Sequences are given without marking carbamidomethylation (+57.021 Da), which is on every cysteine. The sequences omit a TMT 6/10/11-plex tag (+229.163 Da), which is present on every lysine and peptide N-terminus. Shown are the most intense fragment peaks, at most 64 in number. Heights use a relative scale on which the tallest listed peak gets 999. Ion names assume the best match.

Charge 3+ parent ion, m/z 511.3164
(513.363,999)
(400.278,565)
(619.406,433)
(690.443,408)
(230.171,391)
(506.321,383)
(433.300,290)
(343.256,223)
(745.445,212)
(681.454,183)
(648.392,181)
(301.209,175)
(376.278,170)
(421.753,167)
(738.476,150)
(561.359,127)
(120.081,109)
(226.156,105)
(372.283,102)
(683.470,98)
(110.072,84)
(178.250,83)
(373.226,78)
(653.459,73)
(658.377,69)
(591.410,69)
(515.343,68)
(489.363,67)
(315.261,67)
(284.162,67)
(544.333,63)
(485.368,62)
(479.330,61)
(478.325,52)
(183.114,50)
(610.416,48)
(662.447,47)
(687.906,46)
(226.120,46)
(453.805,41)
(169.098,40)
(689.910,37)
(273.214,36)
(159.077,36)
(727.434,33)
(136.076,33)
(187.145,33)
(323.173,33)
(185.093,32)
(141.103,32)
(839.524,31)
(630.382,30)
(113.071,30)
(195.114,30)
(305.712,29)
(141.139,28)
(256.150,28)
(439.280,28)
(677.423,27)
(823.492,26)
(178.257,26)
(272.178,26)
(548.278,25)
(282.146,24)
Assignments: 619.41 b3; 690.44 b4; 230.17 whole tag; 506.32 b2; 433.30 y2; 343.26 b1; 745.45 y5; 648.39 y4; 376.28 y1; 421.75 y6^2; 561.36 y3; 373.23 y5^2; 591.41 a3; 315.26 a1; 544.33 y3-17; 478.33 a2; 662.45 a4; 169.10 int(AP); 727.43 y5-18; 136.08 imm Y; 185.09 int(PS); 141.10 int(AP-28); 630.38 y4-18; 195.11 int(PP); 282.15 int(PPS)
Best candidate: LYLAPPSQGK (0.99)
Molecular formula: C66[13C]8H120N14[15N]2O18
Error: +6.4 ppm
Explained intensity: 49%
Organism: Desulfitobacterium hafniense
Measured neutral mass: 1530.927 Da
Residues whose order the peaks leave open: none

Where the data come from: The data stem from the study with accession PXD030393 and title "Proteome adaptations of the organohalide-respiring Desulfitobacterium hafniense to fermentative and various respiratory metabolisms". The sample was taken from Desulfitobacterium hafniense DCB-2. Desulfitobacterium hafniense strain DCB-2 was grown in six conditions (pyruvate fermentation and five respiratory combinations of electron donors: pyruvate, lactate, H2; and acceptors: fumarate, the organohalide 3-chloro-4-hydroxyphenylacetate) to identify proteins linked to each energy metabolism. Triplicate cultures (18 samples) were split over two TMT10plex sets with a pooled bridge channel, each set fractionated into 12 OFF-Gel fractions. Conditions of this sample: strain: DCB-2; material: cells; extract: OFF-Gel peptide fraction; fraction: 12. Proteins were digested with trypsin. Which instrument and fragmentation? Orbitrap Fusion Lumos and HCD.